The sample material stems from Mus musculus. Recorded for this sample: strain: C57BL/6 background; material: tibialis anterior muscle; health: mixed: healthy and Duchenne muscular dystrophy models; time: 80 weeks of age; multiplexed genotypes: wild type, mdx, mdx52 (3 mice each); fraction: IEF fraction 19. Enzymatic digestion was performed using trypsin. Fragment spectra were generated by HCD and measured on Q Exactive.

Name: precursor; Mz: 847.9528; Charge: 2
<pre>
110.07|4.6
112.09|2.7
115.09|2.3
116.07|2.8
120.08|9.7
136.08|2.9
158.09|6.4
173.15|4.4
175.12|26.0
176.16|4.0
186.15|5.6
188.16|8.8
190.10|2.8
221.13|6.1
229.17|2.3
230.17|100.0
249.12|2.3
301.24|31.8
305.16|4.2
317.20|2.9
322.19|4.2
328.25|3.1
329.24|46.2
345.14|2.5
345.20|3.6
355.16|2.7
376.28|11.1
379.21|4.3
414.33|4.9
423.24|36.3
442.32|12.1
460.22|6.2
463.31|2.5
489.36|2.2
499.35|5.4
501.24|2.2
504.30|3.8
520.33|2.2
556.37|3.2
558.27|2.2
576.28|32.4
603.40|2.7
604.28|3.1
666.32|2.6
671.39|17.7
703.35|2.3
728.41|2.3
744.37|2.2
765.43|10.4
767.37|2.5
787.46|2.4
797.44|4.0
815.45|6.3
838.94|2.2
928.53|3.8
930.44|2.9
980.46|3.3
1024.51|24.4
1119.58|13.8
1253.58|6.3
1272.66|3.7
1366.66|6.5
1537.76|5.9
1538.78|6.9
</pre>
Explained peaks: y1 +R (175.12); y2 +F (322.19); y3 +T (423.24); y6 +GAD (666.32); y7 +T (767.37); y10 +GSL (1024.51); y13 +GGD (1253.58); y14 +I (1366.66); b1 +[TMT6plex]-V (329.24); b2 +I (442.32); b3 +G (499.35); b4 +G (556.37); b5 +D (671.39); b6 +G (728.41); b7 +S (815.45); b8 +L (928.53); b12 (1272.66); y1-NH3 (158.09); y2-NH3 (305.16); b7-H2O (797.44); a1 (301.24); a2 (414.33); a7 (787.46); precursor-H2O²⁺ (838.94); int TF-CO (221.13); int TF (249.12); int TGAD (345.14); imm(R-NH3) (112.09); imm(F) (120.08); whole tag (230.17)
Candidates:
1) [TMT6plex]-VIGGDGSLTGADTFR: 0.99
Share of listed intensity explained: 69%
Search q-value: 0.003
From protein: ATP-dependent 6-phosphofructokinase, muscle type (Pfkm, P47857)
Observed mass: 1693.891 Da
Residues whose order the peaks leave open: G10-D12